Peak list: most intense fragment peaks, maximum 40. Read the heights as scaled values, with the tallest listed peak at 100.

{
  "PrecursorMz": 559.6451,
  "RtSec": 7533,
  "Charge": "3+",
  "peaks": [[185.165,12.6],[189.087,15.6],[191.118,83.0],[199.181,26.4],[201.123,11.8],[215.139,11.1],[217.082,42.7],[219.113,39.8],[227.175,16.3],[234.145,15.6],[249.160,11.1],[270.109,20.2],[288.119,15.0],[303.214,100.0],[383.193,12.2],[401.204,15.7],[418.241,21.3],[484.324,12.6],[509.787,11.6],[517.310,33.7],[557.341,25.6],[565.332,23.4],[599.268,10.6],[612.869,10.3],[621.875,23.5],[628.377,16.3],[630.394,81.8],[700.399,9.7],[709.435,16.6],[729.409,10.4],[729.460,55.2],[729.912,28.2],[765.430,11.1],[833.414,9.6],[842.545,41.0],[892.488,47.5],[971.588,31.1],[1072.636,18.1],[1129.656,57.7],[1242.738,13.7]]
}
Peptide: FASELGTELVIVDKR (secure, 99%)
Elemental formula: C75H125N19O24; Precursor error: -0.6 ppm; Matched intensity: 73%; Protein: Ribose-phosphate pyrophosphokinase (prs, Q8KCQ2); Location: 180-194; Organism: Chlorobaculum tepidum; Neutral mass: 1675.913 Da
Marked peaks:
m/z 303.214: y2+
m/z 418.241: y3+
m/z 517.310: y4+
m/z 630.394: y5+
m/z 729.460: y6+
m/z 842.545: y7+
m/z 971.588: y8+
m/z 1072.636: y9+
m/z 1129.656: y10+
m/z 565.332: y10++
m/z 1242.738: y11+
m/z 621.875: y11++
m/z 729.912: y13++
m/z 765.430: y14++
m/z 219.113: b2+
m/z 612.869: y11-H2O++
m/z 191.118: a2+
m/z 189.087: internal SE-CO
m/z 217.082: internal SE
m/z 270.109: internal ASE-H2O
m/z 288.119: internal ASE
m/z 401.204: internal ASEL

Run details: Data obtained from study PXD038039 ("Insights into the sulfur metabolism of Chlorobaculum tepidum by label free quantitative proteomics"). The analysed material came from Chlorobaculum tepidum TLS. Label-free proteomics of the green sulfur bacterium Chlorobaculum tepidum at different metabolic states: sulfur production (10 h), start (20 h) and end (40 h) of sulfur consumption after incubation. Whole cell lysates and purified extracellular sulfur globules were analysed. Recorded for this sample: material: whole cell lysate; time: 20 hours post incubation. Cleavage enzyme: trypsin. Tandem mass spectra were obtained by HCD.